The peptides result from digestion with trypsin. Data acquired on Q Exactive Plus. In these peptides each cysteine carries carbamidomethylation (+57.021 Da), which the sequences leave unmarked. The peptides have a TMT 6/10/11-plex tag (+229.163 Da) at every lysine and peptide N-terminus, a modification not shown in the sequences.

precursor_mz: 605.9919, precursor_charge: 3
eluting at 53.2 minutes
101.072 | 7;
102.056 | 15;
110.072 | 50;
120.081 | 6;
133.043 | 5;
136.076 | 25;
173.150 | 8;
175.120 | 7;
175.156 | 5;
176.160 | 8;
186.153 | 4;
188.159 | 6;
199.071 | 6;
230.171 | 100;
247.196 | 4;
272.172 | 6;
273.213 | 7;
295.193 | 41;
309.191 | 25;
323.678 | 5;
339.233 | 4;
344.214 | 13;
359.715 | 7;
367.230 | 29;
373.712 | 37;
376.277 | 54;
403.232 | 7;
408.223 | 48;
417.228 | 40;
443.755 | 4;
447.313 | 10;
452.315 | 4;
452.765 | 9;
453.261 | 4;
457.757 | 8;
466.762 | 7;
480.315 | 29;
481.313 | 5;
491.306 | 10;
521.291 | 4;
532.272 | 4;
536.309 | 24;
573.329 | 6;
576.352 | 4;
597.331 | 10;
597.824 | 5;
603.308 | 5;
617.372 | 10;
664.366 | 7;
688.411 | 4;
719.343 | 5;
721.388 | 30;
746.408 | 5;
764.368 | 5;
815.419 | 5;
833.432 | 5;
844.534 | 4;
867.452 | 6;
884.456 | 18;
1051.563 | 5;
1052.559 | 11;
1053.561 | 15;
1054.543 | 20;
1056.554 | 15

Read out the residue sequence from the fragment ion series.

Converting the precursor at m/z 605.9919 (3+) to neutral mass gives 1814.954 Da.

The y ladder begins at 19.018 (water plus a proton) and is read from the C-terminus:
y1 376.277: +357.259 = K(+229.16)
y2 536.309: +160.032 = C(+57.02)
y3 664.366: +128.057 = Q
y4 721.388: +57.022 = G
y5 884.456: +163.068 = Y
From the final y ion to the full peptide (MH+): 931.51 = a stretch that the mass alone does not identify

Beginning at a proton (1.007), read the b ions from the N-terminus:
b1 367.230: +366.223 = H with the terminal +229.16
b2 480.315: +113.085 = L/I
b3 617.372: +137.057 = H

Between the cleavages of b 617.372 and y 884.456, by the precursor mass: 315.14 = maybe E + W; order not shown

These steps get as far as HLH[gap 315.14]YGQCK, leaving the gaps open. L is written for L/I.

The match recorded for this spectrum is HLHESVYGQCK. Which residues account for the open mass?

315.14: ESV, 315.143 by calculation
The peptide's calculated mass is 1814.950 Da.

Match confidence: 0.99
Fragment ions: {"imm Q": 101.072, "imm E": 102.056, "imm H": 110.072, "imm C(cam)": 133.043, "imm Y": 136.076, "intact tag": 230.171, "b3++": 309.191, "a1": 339.233, "b1": 367.230, "b4++": 373.712, "y1": 376.277, "b5-H2O++": 408.223, "b5++": 417.228, "a2": 452.315, "b6-H2O++": 457.757, "b6++": 466.762, "b2": 480.315, "y2": 536.309, "b3": 617.372, "y3": 664.366, "y4": 721.388, "y5": 884.456}